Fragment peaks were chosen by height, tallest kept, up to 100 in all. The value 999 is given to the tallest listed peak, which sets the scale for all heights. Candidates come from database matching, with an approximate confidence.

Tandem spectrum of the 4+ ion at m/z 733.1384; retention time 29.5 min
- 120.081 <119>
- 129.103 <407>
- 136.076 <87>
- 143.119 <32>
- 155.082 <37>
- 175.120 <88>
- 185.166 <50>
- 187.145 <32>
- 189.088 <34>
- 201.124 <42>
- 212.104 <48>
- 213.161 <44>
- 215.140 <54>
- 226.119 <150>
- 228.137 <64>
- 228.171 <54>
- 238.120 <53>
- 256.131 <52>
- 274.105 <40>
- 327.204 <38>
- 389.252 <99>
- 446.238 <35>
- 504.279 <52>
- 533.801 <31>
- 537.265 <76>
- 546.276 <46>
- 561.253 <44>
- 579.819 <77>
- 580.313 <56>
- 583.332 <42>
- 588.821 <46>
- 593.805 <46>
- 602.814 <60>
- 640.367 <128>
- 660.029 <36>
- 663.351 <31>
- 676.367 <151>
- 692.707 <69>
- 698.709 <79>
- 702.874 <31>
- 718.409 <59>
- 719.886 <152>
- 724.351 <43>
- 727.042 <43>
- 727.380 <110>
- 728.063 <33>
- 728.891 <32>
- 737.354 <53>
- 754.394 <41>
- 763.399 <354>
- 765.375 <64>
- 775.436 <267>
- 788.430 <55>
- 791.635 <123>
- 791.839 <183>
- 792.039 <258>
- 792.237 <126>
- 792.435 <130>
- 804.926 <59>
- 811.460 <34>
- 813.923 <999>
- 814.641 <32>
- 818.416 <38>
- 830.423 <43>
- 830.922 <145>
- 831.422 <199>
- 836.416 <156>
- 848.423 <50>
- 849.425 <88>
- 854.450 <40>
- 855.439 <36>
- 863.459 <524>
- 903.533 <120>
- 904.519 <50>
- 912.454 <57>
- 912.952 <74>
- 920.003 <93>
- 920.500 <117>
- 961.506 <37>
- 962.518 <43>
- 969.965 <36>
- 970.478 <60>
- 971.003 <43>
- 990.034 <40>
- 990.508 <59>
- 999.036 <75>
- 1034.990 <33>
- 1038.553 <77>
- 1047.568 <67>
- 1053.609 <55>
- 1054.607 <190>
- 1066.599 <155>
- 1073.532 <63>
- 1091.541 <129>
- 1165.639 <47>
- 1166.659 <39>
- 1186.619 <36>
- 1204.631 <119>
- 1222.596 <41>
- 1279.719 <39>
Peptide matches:
1) VKSTFSDAPGTLVTSSGEVYKGTIDITR, 99%
Elemental formula: C128H209N33O45; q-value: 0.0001; From protein: Aspartokinase (SAMN02745219_00325, A0A1M6B6H7); Order not fixed by the main ion series: V1-K2, S3-D7, G10-T11, T23-I24, I26-T27
Interpreted peaks:
ion	m/z
y1	175.12
y3	389.25
y4	504.28
y6	718.41
y7	775.44
y8	903.53
y9	1066.60
y9++	533.80
y10++	583.33
y12++	676.37
y13++	719.89
y14++	763.40
y15++	813.92
y16++	863.46
y17++	920.00
y19++	999.04
y20++	1047.57
y20+++	698.71
b2	228.17
b7	765.38
b8	836.42
b11	1091.54
b11++	546.28
b12	1204.63
b12++	602.81
b14++	702.87
b17++	818.42
y14-H2O++	754.39
y15-H2O++	804.93
y16-H2O++	854.45
y19-H2O++	990.03
y20-H2O++	1038.55
b11-H2O	1073.53
b11-H2O++	537.27
b12-H2O	1186.62
b12-H2O++	593.81
PG internal	155.08
LV-CO internal	185.17
TL-CO internal	187.15
ST internal	189.09
VT internal	201.12
LV internal	213.16
TL internal	215.14
APG internal	226.12
PGT-H2O internal	238.12
PGT internal	256.13
SDA internal	274.11
Imm-F	120.08
Imm-Y	136.08
y17++ isotope	920.50

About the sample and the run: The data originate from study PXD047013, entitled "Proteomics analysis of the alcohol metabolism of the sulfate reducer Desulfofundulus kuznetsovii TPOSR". Sample from Desulfofundulus sp. TPOSR. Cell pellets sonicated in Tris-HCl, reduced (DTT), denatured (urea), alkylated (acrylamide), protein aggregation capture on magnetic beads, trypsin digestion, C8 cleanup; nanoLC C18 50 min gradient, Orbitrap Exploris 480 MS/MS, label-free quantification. Sample conditions: strain: TPOSR (DSM 110707); genome: GCF_011393055.1; material: cells; treatment: lactate (20 mM) as electron donor; time: mid-exponential phase. Protein cleavage by trypsin. Fragment spectra were generated by HCD and measured on Orbitrap Exploris 480.